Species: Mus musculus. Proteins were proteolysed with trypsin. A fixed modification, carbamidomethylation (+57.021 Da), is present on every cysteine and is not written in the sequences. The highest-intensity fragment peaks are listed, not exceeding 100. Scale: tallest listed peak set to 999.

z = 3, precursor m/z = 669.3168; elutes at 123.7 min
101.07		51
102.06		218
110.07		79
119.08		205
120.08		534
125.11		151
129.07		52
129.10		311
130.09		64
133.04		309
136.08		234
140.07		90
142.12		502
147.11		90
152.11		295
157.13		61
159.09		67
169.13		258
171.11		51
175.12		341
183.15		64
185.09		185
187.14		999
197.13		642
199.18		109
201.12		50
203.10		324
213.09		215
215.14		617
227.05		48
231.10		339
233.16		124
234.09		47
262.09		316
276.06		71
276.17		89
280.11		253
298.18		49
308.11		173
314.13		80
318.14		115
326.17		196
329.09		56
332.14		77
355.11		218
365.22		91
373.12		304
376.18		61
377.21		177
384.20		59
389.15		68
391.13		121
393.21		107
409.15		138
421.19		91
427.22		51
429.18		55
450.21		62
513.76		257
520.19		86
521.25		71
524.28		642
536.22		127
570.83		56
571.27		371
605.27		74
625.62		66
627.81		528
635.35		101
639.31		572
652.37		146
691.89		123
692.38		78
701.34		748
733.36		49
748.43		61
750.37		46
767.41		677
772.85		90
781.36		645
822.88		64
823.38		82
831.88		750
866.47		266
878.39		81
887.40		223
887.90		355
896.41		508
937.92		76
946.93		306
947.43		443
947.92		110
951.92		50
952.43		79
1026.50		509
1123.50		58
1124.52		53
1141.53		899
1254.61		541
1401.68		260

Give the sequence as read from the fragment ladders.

Converting the precursor at m/z 669.3168 (3+) to neutral mass gives 2004.929 Da.

Beginning at water plus a proton (19.018), read the y ions from the C-terminus:
y1 175.12: +156.10 = R
y2 276.17: +101.05 = T
y3 377.21: +101.04 = T
y4 524.28: +147.07 = F
y5 639.31: +115.03 = D
y6 767.41: +128.10 = K
y7 866.47: +99.06 = V
y8 1026.50: +160.03 = C(+57.02)
y9 1141.53: +115.03 = D
y10 1254.61: +113.08 = L/I
y11 1401.68: +147.07 = F
The gap from the last y ion to the whole peptide (MH+) is 604.26, which corresponds to a gap, not read here

So far the sequence reads <604.26>FLDCVKDFTTR, with masses in place of the unread parts. Read L as L or I.

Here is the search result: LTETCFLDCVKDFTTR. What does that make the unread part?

LTETC[Carbamidomethyl] accounts for the 604.26 gap (calc. 604.253).
The whole peptide comes to 2004.928 Da, against 2004.929 measured.

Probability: 99%
Peak identities:
* 102.06 = immonium E
* 120.08 = immonium F
* 133.04 = immonium C(cam)
* 175.12 = y1
* 185.09 = int. TT-18
* 187.14 = a2
* 197.13 = b2-18
* 203.10 = int. TT
* 213.09 = int. TE-18
* 215.14 = b2
* 231.10 = int. TE
* 234.09 = int. TC-28
* 262.09 = int. TC
* 276.06 = int. DC
* 276.17 = y2
* 280.11 = int. CF-28
* 308.11 = int. CF
* 314.13 = int. TET-18
* 326.17 = b3-18
* 332.14 = int. TET
* 373.12 = int. ETC-18
* 376.18 = int. FLD
* 377.21 = y3
* 384.20 = y6(2+)
* 389.15 = int. LDC
* 391.13 = int. ETC
* 409.15 = int. TCF
* 421.19 = int. CFL
* 427.22 = b4-18
* 513.76 = y8(2+)
* 524.28 = y4
* 536.22 = int. CFLD
* 571.27 = y9(2+)
* 627.81 = y10(2+)
* 639.31 = y5
* 701.34 = y11(2+)
* 750.37 = y6-17
* 767.41 = y6
* 772.85 = y12-17(2+)
* 781.36 = y12(2+)
* 822.88 = y13-18(2+)
* 823.38 = y13-17(2+)
* 831.88 = y13(2+)
* 866.47 = y7
* 887.40 = y14-18(2+)
* 887.90 = y14-18(2+) M+1
* 896.41 = y14(2+)
* 937.92 = y15-18(2+)
* 946.93 = y15(2+)
* 947.43 = y15(2+) M+1
* 1026.50 = y8
* 1141.53 = y9
* 1254.61 = y10
* 1401.68 = y11